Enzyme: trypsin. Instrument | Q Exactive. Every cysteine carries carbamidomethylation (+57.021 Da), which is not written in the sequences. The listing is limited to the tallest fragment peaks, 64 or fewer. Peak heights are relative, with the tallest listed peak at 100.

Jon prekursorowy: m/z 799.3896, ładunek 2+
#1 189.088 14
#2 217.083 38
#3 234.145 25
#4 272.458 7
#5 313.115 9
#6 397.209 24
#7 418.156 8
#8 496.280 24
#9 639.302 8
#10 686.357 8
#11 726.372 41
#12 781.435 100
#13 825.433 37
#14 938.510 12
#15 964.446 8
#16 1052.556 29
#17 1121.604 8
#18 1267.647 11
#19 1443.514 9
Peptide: SENSQNLVTEVYSK [confident, 99%]
Calculated monoisotopic mass: 1596.7631 Da
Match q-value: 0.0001
Fragment ions: 189.09 [a2] | 217.08 [b2] | 234.15 [y2] | 313.12 [b3-18] | 397.21 [y3] | 418.16 [b4] | 496.28 [y4] | 726.37 [y6] | 825.43 [y7] | 938.51 [y8] | 1052.56 [y9] | 1267.65 [y11]